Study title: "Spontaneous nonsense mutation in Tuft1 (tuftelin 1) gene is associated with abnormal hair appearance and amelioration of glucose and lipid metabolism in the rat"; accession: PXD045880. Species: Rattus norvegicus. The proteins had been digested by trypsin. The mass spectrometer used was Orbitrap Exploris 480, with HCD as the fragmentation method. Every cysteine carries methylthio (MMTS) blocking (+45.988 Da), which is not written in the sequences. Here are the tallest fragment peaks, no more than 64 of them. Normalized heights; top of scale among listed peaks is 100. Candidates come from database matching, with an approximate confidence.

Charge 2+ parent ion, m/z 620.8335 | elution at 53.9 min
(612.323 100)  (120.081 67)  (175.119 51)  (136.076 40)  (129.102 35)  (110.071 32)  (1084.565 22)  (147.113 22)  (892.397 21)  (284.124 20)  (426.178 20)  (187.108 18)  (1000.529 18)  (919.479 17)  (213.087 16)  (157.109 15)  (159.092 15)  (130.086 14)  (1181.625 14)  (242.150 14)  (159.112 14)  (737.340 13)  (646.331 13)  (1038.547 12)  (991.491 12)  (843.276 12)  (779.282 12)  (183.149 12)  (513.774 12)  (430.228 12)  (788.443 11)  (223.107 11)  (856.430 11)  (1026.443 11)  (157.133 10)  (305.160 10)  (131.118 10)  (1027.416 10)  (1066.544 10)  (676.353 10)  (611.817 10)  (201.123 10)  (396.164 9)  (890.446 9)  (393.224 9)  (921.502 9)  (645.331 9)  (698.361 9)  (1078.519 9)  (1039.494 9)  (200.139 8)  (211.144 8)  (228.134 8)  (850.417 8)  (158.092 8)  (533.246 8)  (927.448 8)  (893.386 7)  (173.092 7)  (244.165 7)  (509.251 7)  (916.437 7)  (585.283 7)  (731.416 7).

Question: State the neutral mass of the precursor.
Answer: The expression (m/z − 1.00728) × 2 evaluates to 1239.652 Da.

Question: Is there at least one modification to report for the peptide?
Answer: Negative.

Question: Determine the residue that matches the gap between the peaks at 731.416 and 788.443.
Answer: The two peaks differ by 57.027; this matches glycine (G), residue mass 57.021.

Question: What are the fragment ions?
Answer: 175.119 = y1+ +R | 305.160 = y5++ | 921.502 = y8+ +LQA | 1084.565 = y9+ +Y | 731.416 = b6+ | 788.443 = b7+ +G | 919.479 = b8+ +M | 1066.544 = b9+ +F | 157.109 = y1-H2O+ | 158.092 = y1-NH3+ | 1038.547 = a9+ | 611.817 = parent-H2O++ | 612.323 = parent-NH3++ | 228.134 = int. AVG | 120.081 = imm. F | 136.076 = imm. Y

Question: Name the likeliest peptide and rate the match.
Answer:
  RYLQAVGMFR | secure, 99%

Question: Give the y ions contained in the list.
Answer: y1, y5, y8 and y9.

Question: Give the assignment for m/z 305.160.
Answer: m/z 305.160 represents y5++, namely the last 5 residues (VGMFR), charge 2+.